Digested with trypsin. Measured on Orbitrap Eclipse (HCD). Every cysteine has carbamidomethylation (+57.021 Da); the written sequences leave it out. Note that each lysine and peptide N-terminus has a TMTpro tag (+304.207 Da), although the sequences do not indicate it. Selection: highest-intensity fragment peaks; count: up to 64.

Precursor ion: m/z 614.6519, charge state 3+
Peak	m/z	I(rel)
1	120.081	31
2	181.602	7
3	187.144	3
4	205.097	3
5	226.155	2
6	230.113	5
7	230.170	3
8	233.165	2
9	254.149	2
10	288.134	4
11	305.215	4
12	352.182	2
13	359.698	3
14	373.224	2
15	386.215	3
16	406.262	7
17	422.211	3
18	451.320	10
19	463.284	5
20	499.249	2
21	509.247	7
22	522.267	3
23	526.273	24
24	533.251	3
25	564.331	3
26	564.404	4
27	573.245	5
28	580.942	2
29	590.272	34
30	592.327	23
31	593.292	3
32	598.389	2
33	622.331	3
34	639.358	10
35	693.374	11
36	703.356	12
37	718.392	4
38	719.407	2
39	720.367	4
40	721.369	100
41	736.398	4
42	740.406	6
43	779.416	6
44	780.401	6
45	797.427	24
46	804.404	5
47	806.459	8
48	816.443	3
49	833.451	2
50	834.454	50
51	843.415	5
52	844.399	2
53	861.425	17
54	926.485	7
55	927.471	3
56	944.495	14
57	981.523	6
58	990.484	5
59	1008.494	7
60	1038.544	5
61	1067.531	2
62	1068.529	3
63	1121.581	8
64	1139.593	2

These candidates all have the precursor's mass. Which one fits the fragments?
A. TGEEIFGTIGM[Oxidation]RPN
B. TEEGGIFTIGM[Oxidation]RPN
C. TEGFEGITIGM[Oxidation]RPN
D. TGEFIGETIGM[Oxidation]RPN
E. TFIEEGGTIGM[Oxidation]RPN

Option A, TGEEIFGTIGM[Oxidation]RPN. Matched b and y ions: 18 for A, 12 for B, 11 for C, 13 for D and 12 for E.

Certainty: near certain
Ion assignments:
230.113 → y2
386.215 → y3
533.251 → y4
590.272 → y5
703.356 → y6
352.182 → y6(2+)
804.404 → y7
861.425 → y8
1008.494 → y9
1121.581 → y10
406.262 → b1
463.284 → b2
592.327 → b3
721.369 → b4
834.454 → b5
981.523 → b6
1038.544 → b7
1139.593 → b8
526.273 → y5-64
573.245 → y5-17
639.358 → y6-64
740.406 → y7-64
797.427 → y8-64
843.415 → y8-18
844.399 → y8-17
422.211 → y8-18(2+)
944.495 → y9-64
990.484 → y9-18
816.443 → b5-18
564.331 → a3
693.374 → a4
806.459 → a5
205.097 → internal FG
120.081 → F immonium
305.215 → tag ion